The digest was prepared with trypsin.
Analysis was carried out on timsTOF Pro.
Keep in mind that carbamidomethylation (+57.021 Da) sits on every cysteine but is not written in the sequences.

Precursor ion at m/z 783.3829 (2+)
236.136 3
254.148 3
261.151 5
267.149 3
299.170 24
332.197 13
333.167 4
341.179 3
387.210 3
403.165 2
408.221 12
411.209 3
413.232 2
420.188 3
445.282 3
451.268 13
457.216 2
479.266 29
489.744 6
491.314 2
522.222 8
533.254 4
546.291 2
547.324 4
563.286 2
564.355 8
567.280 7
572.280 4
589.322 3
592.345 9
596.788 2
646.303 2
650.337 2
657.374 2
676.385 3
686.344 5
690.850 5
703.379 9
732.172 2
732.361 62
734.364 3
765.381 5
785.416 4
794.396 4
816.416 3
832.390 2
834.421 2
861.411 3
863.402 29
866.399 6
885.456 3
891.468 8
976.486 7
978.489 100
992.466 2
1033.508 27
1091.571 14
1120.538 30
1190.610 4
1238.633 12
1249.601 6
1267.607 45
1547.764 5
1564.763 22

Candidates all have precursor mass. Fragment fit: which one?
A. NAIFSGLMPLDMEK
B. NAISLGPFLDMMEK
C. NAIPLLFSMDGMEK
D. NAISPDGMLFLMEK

A: NAIFSGLMPLDMEK.

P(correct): 90%
Labelled peaks: 299.170 [b3]; 332.197 [int AIF]; 457.216 [int MPLD]; 522.222 [y4]; 572.280 [b6-H2O]; 690.850 [y12++]; 703.379 [b7]; 732.361 [y6]; 816.416 [b8-H2O]; 834.421 [b8]; 863.402 [y7]; 976.486 [y8]; 1033.508 [y9]; 1120.538 [y10]; 1249.601 [y11-H2O]; 1267.607 [y11]